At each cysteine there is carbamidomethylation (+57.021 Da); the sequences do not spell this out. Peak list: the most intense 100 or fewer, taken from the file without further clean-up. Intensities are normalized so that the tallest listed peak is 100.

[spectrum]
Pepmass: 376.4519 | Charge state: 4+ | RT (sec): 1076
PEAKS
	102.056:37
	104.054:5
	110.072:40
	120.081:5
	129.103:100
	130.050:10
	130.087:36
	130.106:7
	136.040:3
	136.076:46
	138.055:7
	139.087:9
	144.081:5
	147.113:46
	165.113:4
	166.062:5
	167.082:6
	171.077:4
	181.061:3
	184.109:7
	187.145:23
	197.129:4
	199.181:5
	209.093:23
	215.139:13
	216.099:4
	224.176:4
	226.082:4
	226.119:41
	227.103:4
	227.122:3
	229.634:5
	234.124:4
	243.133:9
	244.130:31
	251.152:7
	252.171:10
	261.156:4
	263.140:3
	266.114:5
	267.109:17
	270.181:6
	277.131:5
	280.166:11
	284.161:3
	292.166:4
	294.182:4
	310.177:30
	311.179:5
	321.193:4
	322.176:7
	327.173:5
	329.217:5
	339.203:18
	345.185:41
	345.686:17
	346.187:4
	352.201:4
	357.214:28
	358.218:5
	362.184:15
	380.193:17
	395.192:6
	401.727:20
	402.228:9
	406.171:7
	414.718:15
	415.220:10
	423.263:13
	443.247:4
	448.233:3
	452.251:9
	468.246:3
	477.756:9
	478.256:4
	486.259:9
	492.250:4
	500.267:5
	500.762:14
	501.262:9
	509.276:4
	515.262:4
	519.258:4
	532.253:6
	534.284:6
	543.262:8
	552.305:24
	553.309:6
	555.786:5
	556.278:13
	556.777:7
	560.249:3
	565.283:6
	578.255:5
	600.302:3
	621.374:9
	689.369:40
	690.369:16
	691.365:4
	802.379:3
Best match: DKIENTIHELYK [firm]
Chemical formula: C67H107N17O22; Mass error: +0.6 ppm; Share of listed intensity explained: 73%; Cleavages seen: 10 of 11; Taxon: Plasmodium falciparum; Stretches of unproven order: D1-K2
Assigned peaks:
147.11	y1
310.18	y2
423.26	y3
552.31	y4
689.37	y5
345.19	y5²⁺
401.73	y6²⁺
452.25	y7²⁺
509.28	y8²⁺
244.13	b2
357.21	b3
486.26	b4
600.30	b5
129.10	y1-H2O
130.09	y1-NH3
292.17	y2-H2O
443.25	y7-H2O²⁺
500.27	y8-H2O²⁺
500.76	y8-NH3²⁺
565.28	y9-NH3²⁺
226.12	b2-H2O
227.10	b2-NH3
339.20	b3-H2O
468.25	b4-H2O
532.25	b9-NH3²⁺
329.22	a3
187.15	TI-CO internal
197.13	TI-H2O internal
215.14	TI internal
216.10	NT internal
243.13	IE internal
251.15	IH internal
267.11	HE internal
352.20	TIH internal
362.18	IHE-H2O internal
380.19	IHE internal
102.06	immonium E
110.07	immonium H
136.08	immonium Y
130.11	y1-H2O 13C
227.12	b2-H2O 13C
311.18	y2 13C
345.69	y5²⁺ 13C
346.19	y5²⁺ 13C2
358.22	b3 13C
402.23	y6²⁺ 13C
501.26	y8-NH3²⁺ 13C
553.31	y4 13C
690.37	y5 13C

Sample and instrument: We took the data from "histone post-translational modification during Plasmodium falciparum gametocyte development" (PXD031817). Source species: Plasmodium falciparum 3D7. Conditions of this sample: strain: 3D7; material: gametocytes; extract: acid-extracted histones, in-gel digest. Cleavage enzyme: trypsin. The instrument was Q Exactive Plus.